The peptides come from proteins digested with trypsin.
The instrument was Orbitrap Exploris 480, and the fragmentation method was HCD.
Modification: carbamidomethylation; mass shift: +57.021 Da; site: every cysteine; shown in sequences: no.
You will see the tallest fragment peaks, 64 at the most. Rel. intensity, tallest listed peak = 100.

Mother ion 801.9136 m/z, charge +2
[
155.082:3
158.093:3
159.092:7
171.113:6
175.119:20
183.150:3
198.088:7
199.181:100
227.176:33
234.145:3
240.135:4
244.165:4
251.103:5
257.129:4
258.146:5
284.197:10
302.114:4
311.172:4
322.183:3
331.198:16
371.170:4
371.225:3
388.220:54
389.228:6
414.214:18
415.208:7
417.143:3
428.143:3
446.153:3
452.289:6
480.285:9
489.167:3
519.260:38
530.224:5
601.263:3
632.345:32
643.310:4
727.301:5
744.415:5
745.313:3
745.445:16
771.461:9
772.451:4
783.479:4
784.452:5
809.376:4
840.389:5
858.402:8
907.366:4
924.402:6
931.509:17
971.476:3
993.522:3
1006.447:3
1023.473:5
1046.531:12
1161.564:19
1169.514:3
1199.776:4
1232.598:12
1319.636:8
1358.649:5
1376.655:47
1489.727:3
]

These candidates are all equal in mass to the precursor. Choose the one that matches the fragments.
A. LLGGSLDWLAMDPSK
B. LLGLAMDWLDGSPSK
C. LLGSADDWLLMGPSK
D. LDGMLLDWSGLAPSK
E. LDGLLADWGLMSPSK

C = LLGSADDWLLMGPSK. The counts of b and y ions that match are 7 for A, 7 for B, 16 for C, 3 for D and 3 for E.

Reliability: very high, 99%
Interpreted peaks:
* 199.181 = a2
* 388.220 = y4
* 1376.655 = y13
* 519.260 = y5
* 227.176 = b2
* 632.345 = y6
* 1161.564 = y10
* 931.509 = y8
* 331.198 = y3
* 1232.598 = y11
* 1046.531 = y9
* 284.197 = b3
* 858.402 = b8
* 1319.636 = y12
* 159.092 = imm(W)
* 171.113 = int(LG)
* 530.224 = int(DDWL)
* 258.146 = int(LGS)
* 840.389 = b8-18
* 1358.649 = y13-18
* 240.135 = int(LGS-18)
* 302.114 = int(DW)
* 155.082 = int(GP)
* 1489.727 = y14
* 971.476 = b9
* 417.143 = int(DDW)
* 234.145 = y2